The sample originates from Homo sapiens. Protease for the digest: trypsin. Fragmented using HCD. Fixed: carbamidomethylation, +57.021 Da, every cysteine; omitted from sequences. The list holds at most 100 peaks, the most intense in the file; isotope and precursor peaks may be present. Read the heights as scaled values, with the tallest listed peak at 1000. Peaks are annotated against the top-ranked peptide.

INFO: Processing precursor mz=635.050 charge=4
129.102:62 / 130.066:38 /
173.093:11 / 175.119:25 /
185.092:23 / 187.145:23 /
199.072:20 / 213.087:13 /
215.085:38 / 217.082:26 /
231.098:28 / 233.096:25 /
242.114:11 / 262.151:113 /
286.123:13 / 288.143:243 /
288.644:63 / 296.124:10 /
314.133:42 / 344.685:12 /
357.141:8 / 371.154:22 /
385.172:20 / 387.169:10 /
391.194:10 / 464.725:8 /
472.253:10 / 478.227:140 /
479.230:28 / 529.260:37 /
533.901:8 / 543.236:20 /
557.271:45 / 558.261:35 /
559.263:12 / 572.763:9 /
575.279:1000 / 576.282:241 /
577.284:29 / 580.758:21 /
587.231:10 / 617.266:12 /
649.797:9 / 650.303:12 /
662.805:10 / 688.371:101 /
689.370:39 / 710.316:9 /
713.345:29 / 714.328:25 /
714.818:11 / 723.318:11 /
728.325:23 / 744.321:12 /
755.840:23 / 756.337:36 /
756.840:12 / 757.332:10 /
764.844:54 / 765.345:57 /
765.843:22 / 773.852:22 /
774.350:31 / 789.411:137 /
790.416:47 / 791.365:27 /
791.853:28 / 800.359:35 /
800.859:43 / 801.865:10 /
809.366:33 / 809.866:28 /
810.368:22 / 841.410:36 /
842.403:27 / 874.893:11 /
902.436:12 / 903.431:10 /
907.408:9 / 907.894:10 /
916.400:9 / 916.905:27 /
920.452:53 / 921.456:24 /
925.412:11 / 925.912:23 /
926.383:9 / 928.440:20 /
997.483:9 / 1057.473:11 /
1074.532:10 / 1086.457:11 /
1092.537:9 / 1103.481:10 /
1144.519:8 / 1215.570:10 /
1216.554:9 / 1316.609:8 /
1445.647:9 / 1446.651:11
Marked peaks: 175.12 y1, 262.15 y2, 391.19 y3, 478.23 y4, 575.28 y5, 288.14 y5 2+, 688.37 y6, 344.69 y6 2+, 789.41 y7, 920.45 y8, 1092.54 y10, 529.26 b5, 713.35 b7, 841.41 b8, 928.44 b9, 464.73 b9 2+, 1057.47 b10, 1144.52 b11, 572.76 b11 2+, 1316.61 b13, 1445.65 b14, 723.32 b14 2+, 773.85 b15 2+, 809.37 b16 2+, 874.89 b17 2+, 925.41 b18 2+, 557.27 y5-H2O, 902.44 y8-H2O, 1074.53 y10-H2O, 649.80 b13-H2O 2+, 714.82 b14-NH3 2+, 764.84 b15-H2O 2+, 800.36 b16-H2O 2+, 800.86 b16-NH3 2+, 916.40 b18-H2O 2+, 916.91 b18-NH3 2+, 173.09 internal-AT, 185.09 internal-PS, 199.07 internal-SE-H2O, 213.09 internal-TE-H2O, 215.09 internal-MT-H2O, 217.08 internal-SE, 231.10 internal-TE, 233.10 internal-MT, 242.11 internal-GPS, 296.12 internal-PSE-H2O, 314.13 internal-PSE, 357.14 internal-DGPS, 288.64 y5 2+ isotope, 479.23 y4 isotope, 576.28 y5 isotope, 577.28 y5 2nd isotope, 650.30 b13-H2O 2+ isotope, 689.37 y6 isotope, 765.35 b15-H2O 2+ isotope, 765.84 b15-H2O 2+ 2nd isotope, 774.35 b15 2+ isotope, 790.42 y7 isotope, 809.87 b16 2+ isotope, 810.37 b16 2+ 2nd isotope, 921.46 y8 isotope, 925.91 b18 2+ isotope, 1446.65 b14 isotope
Top candidate: IKDDGPSQSESATETAMTLPSESR
Confidence: 99%
PTMs: none
Calculated monoisotopic mass: 2536.1599 Da
Intensity explained: 83%
Bonds covered: 17 of 23
From protein: Leucine-rich repeat-containing protein 40 (LRRC40, Q9H9A6)
Protein positions: 369-392
Taxon: Homo sapiens